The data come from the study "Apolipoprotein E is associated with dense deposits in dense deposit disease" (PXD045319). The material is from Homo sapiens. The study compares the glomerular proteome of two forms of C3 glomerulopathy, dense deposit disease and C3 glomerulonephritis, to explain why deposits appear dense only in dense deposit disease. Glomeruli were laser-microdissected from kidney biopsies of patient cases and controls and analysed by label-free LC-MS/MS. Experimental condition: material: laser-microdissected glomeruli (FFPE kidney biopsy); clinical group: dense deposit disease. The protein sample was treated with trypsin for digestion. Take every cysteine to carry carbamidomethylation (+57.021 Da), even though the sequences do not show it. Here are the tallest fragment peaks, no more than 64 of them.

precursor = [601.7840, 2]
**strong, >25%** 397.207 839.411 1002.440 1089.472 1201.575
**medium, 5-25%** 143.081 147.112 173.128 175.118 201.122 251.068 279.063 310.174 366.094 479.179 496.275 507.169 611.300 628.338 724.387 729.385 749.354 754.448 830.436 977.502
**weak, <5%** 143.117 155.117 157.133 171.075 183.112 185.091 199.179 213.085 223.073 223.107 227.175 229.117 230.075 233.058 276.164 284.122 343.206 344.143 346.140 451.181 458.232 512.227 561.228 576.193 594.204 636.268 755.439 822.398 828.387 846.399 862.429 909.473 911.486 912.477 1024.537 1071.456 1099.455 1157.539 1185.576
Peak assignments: 147.112 y1 +K, 310.174 y2 +Y, 397.207 y3 +S, 496.275 y4 +V, 611.300 y5 +D, 724.387 y6 +I, 839.411 y7 +D, 1002.440 y8 +M(diox), 1089.472 y9 +S, 201.122 b2 +LS, 479.179 b4 +M(diox)D, 1071.456 y9-18, 183.112 b2-18, 346.140 b3-18, 173.128 a2, 451.181 a4, 223.073 internal SM(diox)-28, 229.117 internal DI, 233.058 internal SM(diox)-18, 251.068 internal SM(diox), 279.063 internal M(diox)D, 344.143 internal DID, 366.094 internal SM(diox)D
Proposed peptide: LSM(diox)DIDVSYK (0.90)
Modified residues: dioxidation on M3
Elemental formula: C51H83N11O20S
Precursor error: -0.2 ppm
Backbone bonds with an ion: 9 of 9